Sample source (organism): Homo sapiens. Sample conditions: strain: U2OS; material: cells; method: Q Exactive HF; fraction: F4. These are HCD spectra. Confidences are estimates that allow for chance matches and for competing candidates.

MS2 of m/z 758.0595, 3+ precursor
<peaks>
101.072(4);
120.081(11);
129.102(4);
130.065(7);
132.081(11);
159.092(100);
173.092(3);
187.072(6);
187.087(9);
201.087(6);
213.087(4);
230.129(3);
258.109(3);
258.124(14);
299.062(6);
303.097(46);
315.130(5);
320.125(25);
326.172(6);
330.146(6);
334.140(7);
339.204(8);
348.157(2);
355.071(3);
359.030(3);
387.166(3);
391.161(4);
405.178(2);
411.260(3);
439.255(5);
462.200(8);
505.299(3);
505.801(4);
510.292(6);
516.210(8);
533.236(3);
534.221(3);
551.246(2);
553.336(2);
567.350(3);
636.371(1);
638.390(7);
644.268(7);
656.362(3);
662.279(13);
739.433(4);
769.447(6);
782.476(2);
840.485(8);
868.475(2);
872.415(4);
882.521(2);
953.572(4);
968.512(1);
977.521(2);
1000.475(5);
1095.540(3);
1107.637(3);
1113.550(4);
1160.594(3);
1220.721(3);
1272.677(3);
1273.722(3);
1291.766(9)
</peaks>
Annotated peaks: imm Q (101.07) | imm F (120.08) | imm W (159.09) | a2 (173.09) | GE internal (187.07) | b2 (201.09) | PD internal (213.09) | AW-CO internal (230.13) | EQ internal (258.11) | AW internal (258.12) | GEQ internal (315.13) | y2 (320.13) | PDL internal (326.17) | b3-H2O (330.15) | FGE internal (334.14) | QPL internal (339.20) | b3 (348.16) | b4-H2O (387.17) | y3 (391.16) | b4 (405.18) | PDLL internal (439.26) | FGEQ internal (462.20) | PDLLA internal (510.29) | b5-H2O (516.21) | b5 (534.22) | PLQLT internal (553.34) | b6-H2O (644.27) | b6 (662.28) | b8 (872.42) | b18-NH3++ (968.51) | b9 (1000.48) | b10-H2O (1095.54) | b10 (1113.55) | y11 (1272.68)
Proposed sequence: EAFGEQPLQLTTKPDLLAWD
Confidence in the match: 99%
Molecular formula: C104H158N24O33; Bond coverage: 10 of 19; Species: Homo sapiens; Observed mass: 2271.157 Da; Residues the ladder does not order: E1-A2, P7-L8, T11-L17, W19-D20